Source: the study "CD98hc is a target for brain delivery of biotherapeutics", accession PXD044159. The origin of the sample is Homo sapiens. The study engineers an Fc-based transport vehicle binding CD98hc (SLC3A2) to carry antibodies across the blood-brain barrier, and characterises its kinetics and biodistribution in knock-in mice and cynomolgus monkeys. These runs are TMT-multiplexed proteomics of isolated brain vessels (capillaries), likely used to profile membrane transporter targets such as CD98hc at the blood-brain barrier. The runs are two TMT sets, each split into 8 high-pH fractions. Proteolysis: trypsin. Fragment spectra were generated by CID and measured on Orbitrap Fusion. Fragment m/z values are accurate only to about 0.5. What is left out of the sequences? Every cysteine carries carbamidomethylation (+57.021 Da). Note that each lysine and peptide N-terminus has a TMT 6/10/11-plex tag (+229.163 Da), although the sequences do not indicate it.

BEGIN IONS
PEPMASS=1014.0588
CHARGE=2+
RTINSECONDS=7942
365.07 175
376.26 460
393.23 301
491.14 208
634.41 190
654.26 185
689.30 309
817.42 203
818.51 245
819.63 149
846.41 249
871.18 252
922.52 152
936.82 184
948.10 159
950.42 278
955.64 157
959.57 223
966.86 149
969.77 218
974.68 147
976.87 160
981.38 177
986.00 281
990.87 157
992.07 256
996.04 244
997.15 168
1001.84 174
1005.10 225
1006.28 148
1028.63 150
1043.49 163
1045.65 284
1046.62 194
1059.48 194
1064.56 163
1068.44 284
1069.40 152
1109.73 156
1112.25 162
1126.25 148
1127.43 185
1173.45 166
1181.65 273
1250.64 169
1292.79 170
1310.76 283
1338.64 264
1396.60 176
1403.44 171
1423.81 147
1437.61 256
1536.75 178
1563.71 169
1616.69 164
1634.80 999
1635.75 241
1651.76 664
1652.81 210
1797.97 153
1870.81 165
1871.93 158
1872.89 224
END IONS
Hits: {"YPNIELSYEVVDK": "99%"}
Mods: only the fixed ones
Elemental formula: C88[13C]8H149N17[15N]2O28
Precursor mass error: +0.1 ppm
Intensity explained: 47%
Bond coverage: 10 of 12
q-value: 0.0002
Organism: Homo sapiens
Fragment ions:
- y1, 376.26
- y2, 491.14
- y4, 689.30
- y6, 981.38
- y7, 1068.44
- y8, 1181.65
- y9, 1310.76
- y10, 1423.81
- y12, 1634.80
- b1, 393.23
- b5, 846.41
- b6, 959.57
- b9, 1338.64
- b10, 1437.61
- b11, 1536.75
- b12, 1651.76
- b7-H2O, 1028.63
- a1, 365.07
- y5 or a5, 818.51
- precursor-H2O++, 1005.10
- y7 isotope, 1069.40
- y12 isotope, 1635.75
- b12 isotope, 1652.81